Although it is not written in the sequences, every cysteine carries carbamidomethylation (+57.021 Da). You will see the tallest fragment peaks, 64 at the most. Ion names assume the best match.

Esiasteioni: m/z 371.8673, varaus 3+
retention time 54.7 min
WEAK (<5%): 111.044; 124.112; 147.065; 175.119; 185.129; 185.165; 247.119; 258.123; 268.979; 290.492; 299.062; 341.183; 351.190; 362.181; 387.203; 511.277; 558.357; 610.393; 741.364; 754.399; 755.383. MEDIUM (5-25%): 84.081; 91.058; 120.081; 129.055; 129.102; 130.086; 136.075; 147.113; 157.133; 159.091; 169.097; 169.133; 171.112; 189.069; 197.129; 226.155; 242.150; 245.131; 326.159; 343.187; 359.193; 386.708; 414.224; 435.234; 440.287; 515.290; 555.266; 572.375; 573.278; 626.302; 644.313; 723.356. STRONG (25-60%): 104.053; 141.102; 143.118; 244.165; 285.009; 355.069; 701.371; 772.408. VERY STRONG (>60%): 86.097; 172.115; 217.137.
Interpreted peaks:
147.113 y(1)+
359.193 y(3)+
515.290 y(4)+
701.371 y(5)+
351.190 y(5)++
772.408 y(6)+
386.708 y(6)++
435.234 y(7)++
290.492 y(7)+++
245.131 b(2)+
129.102 y(1)-H2O+
130.086 y(1)-NH3+
341.183 y(3)-H2O+
754.399 y(6)-H2O+
755.383 y(6)-NH3+
217.137 a(2)+
141.102 int. PA-CO
169.097 int. PA
258.123 int. AW
343.187 int. WR
414.224 int. AWR
511.277 int. PAWR
555.266 int. WRPD
723.356 int. PAWRPD
84.081 immonium K-NH3
86.097 immonium L/I
104.053 immonium M
159.091 immonium W
Likeliest peptide: MIPAWRPDK
How sure: confident, 98%
PTMs: none | Elemental formula: C51H80N14O12S | Calculated mass: 1112.5801 Da | Error: -0.0 ppm | Bonds covered: 6 of 8 | Measured neutral mass: 1112.580 Da | Residues whose order the peaks leave open: M1-I2, P7-D8

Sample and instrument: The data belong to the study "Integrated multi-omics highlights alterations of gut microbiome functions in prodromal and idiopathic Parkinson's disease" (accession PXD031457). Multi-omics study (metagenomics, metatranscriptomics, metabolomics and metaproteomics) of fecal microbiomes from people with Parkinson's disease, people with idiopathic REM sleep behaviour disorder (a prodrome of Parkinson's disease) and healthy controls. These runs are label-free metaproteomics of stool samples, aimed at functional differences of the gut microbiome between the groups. Sample conditions: organism: human gut metagenome; material: feces. Cleaved with trypsin. These spectra were measured on Q Exactive HF.